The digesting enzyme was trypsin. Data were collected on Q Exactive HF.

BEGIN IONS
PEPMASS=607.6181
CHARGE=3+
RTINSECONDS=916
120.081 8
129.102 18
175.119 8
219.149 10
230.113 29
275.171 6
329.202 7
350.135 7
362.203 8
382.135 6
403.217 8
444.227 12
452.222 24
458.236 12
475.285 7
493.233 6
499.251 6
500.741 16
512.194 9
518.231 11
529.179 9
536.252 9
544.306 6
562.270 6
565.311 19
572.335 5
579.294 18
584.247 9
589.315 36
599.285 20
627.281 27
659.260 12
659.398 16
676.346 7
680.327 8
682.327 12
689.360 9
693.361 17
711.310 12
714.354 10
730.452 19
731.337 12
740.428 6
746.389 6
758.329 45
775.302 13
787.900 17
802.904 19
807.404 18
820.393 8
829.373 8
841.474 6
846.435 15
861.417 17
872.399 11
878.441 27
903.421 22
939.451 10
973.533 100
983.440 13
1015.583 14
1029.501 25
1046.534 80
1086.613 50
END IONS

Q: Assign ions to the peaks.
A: 175.119 y1, 452.222 y3, 565.311 y4, 693.361 y5, 807.404 y6, 878.441 y7, 1046.534 y9, 775.302 b6, 676.346 y5-NH3, 861.417 y7-NH3, 1029.501 y9-NH3, 711.310 b6-CH4SO, 758.329 b13-NH3(2+), 219.149 a2, 382.135 internal-DEH, 120.081 imm F

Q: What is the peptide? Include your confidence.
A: VFDEHM[+15.9949]PAANQLYNR
Confidence in the match: near certain
Likely interfering peptide: KIDQAALLSGAK/2 at m/z 607.86, with 275.171 y3, 362.203 y4, 475.285 y5, 740.428 b7, 1086.613 y11